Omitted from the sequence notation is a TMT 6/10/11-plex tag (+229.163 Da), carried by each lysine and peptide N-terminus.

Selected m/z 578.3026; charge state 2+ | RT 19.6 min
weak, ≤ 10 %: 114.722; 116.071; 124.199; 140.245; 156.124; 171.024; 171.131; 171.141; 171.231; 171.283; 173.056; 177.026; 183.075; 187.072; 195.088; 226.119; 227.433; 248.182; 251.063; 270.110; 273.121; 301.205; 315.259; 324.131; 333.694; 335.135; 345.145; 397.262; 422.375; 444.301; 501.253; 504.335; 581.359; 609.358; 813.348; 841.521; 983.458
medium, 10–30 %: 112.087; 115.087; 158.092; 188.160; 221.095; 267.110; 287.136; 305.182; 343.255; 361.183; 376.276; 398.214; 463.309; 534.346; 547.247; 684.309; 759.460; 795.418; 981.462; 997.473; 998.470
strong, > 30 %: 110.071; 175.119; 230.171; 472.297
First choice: LEHGEADR (very high, 98%)
Mods: only the fixed ones
Calculated mass: 1154.5883 Da
Share of listed intensity explained: 54%
Source protein: Probable splicing factor YJU2B (YJU2B, P13994)
Precursor neutral mass: 1154.591 Da
Order not shown by the fragments: A6-D7
Fragment ions: 175.12 (y1), 361.18 (y3), 547.25 (y5), 684.31 (y6), 813.35 (y7), 343.26 (b1), 472.30 (b2), 609.36 (b3), 333.69 (b4^2+), 795.42 (b5), 398.21 (b5^2+), 158.09 (y1-NH3), 273.12 (y2-NH3), 315.26 (a1), 444.30 (a2), 581.36 (a3), 187.07 (internal-GE), 195.09 (internal-HG), 267.11 (internal-EH), 324.13 (internal-EHG), 110.07 (imm H), 112.09 (imm R-NH3), 230.17 (whole tag)

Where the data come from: The sample was taken from Homo sapiens. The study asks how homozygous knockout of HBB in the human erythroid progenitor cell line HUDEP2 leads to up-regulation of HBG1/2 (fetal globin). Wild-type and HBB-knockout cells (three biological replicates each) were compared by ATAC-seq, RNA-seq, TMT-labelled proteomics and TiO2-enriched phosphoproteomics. The peptides result from digestion with trypsin. How were the spectra acquired? On LTQ Orbitrap, using HCD.